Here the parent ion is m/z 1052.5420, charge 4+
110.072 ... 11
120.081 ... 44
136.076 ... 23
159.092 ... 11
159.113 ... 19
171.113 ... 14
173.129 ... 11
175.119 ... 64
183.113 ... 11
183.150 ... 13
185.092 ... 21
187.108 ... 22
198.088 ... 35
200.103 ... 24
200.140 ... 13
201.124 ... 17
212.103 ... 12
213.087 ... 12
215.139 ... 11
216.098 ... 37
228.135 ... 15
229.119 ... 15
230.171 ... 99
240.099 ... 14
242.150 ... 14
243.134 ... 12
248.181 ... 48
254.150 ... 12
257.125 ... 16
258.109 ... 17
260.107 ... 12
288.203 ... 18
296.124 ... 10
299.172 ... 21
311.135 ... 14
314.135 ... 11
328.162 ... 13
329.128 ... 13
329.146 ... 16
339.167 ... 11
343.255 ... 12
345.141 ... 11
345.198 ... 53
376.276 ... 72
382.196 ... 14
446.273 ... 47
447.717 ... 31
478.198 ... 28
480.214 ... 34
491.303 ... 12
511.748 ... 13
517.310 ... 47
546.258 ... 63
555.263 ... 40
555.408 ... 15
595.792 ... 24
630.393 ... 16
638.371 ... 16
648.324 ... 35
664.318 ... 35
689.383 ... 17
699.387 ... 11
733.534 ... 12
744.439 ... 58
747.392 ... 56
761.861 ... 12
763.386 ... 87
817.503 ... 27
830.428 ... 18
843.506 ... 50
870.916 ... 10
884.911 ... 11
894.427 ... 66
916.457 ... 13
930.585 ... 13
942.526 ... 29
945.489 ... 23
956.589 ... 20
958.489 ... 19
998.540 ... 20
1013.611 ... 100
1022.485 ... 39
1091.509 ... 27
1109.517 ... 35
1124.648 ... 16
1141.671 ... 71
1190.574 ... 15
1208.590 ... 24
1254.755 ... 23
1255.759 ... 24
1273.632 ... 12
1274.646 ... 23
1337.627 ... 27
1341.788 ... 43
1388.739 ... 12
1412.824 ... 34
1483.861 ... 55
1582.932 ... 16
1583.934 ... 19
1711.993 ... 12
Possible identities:
  [+229.1629]-SM[+15.9949]AEVMQSVETTAQNTSQEAQQVAASLQGLVNIAGTLR - confident, 98%
Modified residues: a TMT 6/10/11-plex tag on the N-terminus and oxidation on M2
Formula: C171[13C]4H297N50[15N]O64S2
Calculated mass: 4206.1099 Da
Precursor mass error: +6.9 ppm
Bond coverage: 22 of 37
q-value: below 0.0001
From protein: Methyl-accepting chemotaxis sensory transducer (Synpcc7942_1015, Q31PH4)
Protein positions: 786-823
Organism: Synechococcus elongatus
What each peak is: y(1) 175.119, intact tag 230.171, VAA internal 242.150, y(2) 288.203, QVA internal 299.172, QEA-H2O internal 311.135, AQQ internal 328.162, QEA internal 329.146, SQE internal 345.141, y(4) 446.273, y(5) 517.310, y(6) 630.393, b(4) 664.318, b(5)-CH4SO 699.387, y(7) 744.439, b(5) 763.386, b(6)-CH4SO 830.428, y(8) 843.506, b(6) 894.427, y(9) 956.589, b(7)-CH4SO 958.489, y(10) 1013.611, b(7) 1022.485, b(8)-H2O 1091.509, b(8) 1109.517, y(11)-NH3 1124.648, y(11) 1141.671, b(9)-H2O 1190.574, b(9) 1208.590, y(12) 1254.755, y(12) iso1 1255.759, b(10)-CH4SO 1273.632, b(10) 1337.627, y(13) 1341.788, y(14) 1412.824, y(15) 1483.861, y(16) 1582.932, y(16) iso1 1583.934

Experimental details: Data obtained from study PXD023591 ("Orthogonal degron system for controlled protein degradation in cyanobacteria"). The sample was sourced from Synechococcus elongatus PCC 7942 = FACHB-805. Recorded for this sample: strain: PCC 7942; method: TMT labelling, nanoLC-MS/MS Q Exactive HF-X, HCD DDA; mixed conditions: uninduced, 2 h induced, 4 h induced degron system (3 replicates each). Protein cleavage by trypsin.